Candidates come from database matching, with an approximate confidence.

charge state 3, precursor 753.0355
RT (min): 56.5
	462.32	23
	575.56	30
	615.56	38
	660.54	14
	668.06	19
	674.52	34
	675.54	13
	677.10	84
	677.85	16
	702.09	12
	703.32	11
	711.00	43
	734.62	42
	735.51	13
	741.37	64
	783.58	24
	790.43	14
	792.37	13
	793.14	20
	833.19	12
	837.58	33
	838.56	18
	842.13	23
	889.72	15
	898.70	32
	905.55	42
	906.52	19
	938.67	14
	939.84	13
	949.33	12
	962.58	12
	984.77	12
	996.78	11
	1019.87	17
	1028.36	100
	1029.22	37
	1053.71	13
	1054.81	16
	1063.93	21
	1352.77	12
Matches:
1. MASGDKTVDPSDDTYVLTLTK, almost certain, 99%
Precursor mass error: +0.7 ppm
Stretches of unproven order: G4-V8, P10-D12, L19-K21
Assigned peaks: 1028.36: y19^2; 677.10: y12^2; 711.00: b14^2; 905.55: b9; 734.62: y13^2; 674.52: y6; 837.58: y7; 898.70: y16^2 or b17^2; 575.56: y5; 783.58: b15-H2O^2; 842.13: b16^2; 462.32: y4; 1063.93: y20^2; 668.06: y12-H2O^2; 906.52: b9+i; 838.56: y7+i; 1054.81: y20-H2O^2; 889.72: y16-H2O^2 or b17-H2O^2; 790.43: b8; 660.54: b13^2; 938.67: y8; 675.54: y6+i; 1053.71: y9; 792.37: b15^2; 949.33: b18^2; 1352.77: y12; 984.77: y18^2; 702.09: b14-H2O^2; 996.78: b19-H2O^2

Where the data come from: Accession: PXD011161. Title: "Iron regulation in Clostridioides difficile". This one is from Clostridioides difficile 050-P50-2011. Recorded for this sample: material: cells (cytoplasmic proteome); genotype: wild type; treatment: low iron; dose: 0.2 µM iron; time: exponential growth phase; medium: Clostridium difficile minimal medium (CDMM). Protein cleavage by trypsin. The measurements used LTQ Orbitrap Elite as the mass spectrometer and CID for fragmentation. Fragment masses are of low resolution, good to about 0.5 m/z.